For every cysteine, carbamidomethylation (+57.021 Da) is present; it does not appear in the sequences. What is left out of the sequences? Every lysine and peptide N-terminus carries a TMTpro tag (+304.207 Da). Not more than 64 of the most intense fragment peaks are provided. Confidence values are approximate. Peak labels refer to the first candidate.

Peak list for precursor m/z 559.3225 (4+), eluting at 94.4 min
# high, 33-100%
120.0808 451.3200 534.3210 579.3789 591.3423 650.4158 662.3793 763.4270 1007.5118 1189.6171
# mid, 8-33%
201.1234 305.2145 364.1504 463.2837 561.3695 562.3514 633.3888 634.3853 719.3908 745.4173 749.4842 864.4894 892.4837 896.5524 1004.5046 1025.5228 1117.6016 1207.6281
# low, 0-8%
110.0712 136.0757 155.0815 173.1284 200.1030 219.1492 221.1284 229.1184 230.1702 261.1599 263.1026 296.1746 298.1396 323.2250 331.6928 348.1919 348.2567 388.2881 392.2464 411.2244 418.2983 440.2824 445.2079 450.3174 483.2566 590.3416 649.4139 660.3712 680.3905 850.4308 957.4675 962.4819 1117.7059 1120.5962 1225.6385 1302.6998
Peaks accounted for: y(1) +K = 451.3200, y(2) +Q = 579.3789, y(3) +A = 650.4158, y(4) +V = 749.4842, y(5) +F = 896.5524, b(1) +S = 392.2464, b(2) +A = 463.2837, b(3) +A = 534.3210, b(4) +G = 591.3423, b(5) +A = 662.3793, b(6) +T = 763.4270, b(8) +FD = 1025.5228, b(10) +LS = 1225.6385, y(2)-H2O = 561.3695, y(2)-NH3 = 562.3514, y(3)-NH3 = 633.3888, b(6)-H2O = 745.4173, b(7)-H2O = 892.4837, b(8)-H2O = 1007.5118, b(9)-H2O = 1120.5962, b(10)-H2O = 1207.6281, a(5) = 634.3853, internal LS-CO = 173.1284, internal AQ = 200.1030, internal LS = 201.1234, internal DL = 229.1184, internal LF = 261.1599, internal FD = 263.1026, internal SLF = 348.1919, internal TFD = 364.1504, immonium F = 120.0808, cleaved tag = 305.2145
What it could be:
- SAAGATFDLSLFVAQK 99%
Modified residues: only the fixed ones
Precursor mass error: +0.2 ppm
Matched intensity: 75%
Bond coverage: 13 of 15
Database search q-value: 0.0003
Protein match: Mitochondrial import receptor subunit TOM22 homolog (Tomm22, Q75Q41)
Protein positions: 61-76
Precursor neutral mass: 2233.261 Da
Residues whose order the peaks leave open: F7-D8, L9-S10

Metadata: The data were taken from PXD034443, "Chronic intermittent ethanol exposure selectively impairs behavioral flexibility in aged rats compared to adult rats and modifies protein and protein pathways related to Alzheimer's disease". The material is from Rattus norvegicus. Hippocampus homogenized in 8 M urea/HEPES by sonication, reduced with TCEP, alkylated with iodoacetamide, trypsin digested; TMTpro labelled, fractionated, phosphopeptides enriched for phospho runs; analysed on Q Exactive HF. Experimental condition: material: hippocampus; time: young adult (8 weeks old at start); tmt mix: ethanol gavage and water gavage rats; fraction: 15. The sample was digested using trypsin. MS used: Q Exactive HF.